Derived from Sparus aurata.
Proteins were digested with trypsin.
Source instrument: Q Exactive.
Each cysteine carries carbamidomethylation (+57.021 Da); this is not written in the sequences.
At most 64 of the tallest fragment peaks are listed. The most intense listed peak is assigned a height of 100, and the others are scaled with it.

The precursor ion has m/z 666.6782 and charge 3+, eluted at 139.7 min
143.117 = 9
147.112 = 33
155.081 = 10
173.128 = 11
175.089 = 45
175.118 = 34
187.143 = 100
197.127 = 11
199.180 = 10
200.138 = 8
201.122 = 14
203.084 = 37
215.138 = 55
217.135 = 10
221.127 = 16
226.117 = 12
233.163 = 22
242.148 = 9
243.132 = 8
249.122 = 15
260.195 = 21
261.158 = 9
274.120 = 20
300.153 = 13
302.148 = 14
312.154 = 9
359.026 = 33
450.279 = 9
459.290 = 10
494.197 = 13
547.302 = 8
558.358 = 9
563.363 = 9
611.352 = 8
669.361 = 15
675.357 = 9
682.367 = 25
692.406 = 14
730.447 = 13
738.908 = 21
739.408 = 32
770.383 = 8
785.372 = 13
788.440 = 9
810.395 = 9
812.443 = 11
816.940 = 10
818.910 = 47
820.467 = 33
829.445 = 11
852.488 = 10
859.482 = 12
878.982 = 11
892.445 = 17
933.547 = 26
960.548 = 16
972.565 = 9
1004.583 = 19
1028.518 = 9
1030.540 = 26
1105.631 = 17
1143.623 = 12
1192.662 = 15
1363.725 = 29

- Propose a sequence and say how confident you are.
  {"TLFPGSDHINQLQQIMR": "99%"}

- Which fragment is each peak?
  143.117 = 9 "?"
147.112 = 33 "?"
155.081 = 10 "?"
173.128 = 11 "?"
175.089 = 45 "?"
175.118 = 34 "y1"
187.143 = 100 "a2"
197.127 = 11 "b2-H2O"
199.180 = 10 "?"
200.138 = 8 "?"
201.122 = 14 "?"
203.084 = 37 "?"
215.138 = 55 "b2"
217.135 = 10 "?"
221.127 = 16 "?"
226.117 = 12 "?"
233.163 = 22 "?"
242.148 = 9 "?"
243.132 = 8 "?"
249.122 = 15 "?"
260.195 = 21 "?"
261.158 = 9 "?"
274.120 = 20 "?"
300.153 = 13 "?"
302.148 = 14 "int. FPG"
312.154 = 9 "?"
359.026 = 33 "?"
450.279 = 9 "?"
459.290 = 10 "?"
494.197 = 13 "int. PGSDH"
547.302 = 8 "y4"
558.358 = 9 "?"
563.363 = 9 "?"
611.352 = 8 "?"
669.361 = 15 "?"
675.357 = 9 "y5"
682.367 = 25 "?"
692.406 = 14 "?"
730.447 = 13 "?"
738.908 = 21 "?"
739.408 = 32 "?"
770.383 = 8 "y13^2+"
785.372 = 13 "?"
788.440 = 9 "y6"
810.395 = 9 "y14-NH3^2+"
812.443 = 11 "?"
816.940 = 10 "?"
818.910 = 47 "y14^2+"
820.467 = 33 "?"
829.445 = 11 "?"
852.488 = 10 "?"
859.482 = 12 "?"
878.982 = 11 "?"
892.445 = 17 "y15^2+"
933.547 = 26 "?"
960.548 = 16 "?"
972.565 = 9 "?"
1004.583 = 19 "?"
1028.518 = 9 "?"
1030.540 = 26 "y8"
1105.631 = 17 "?"
1143.623 = 12 "y9"
1192.662 = 15 "?"
1363.725 = 29 "?"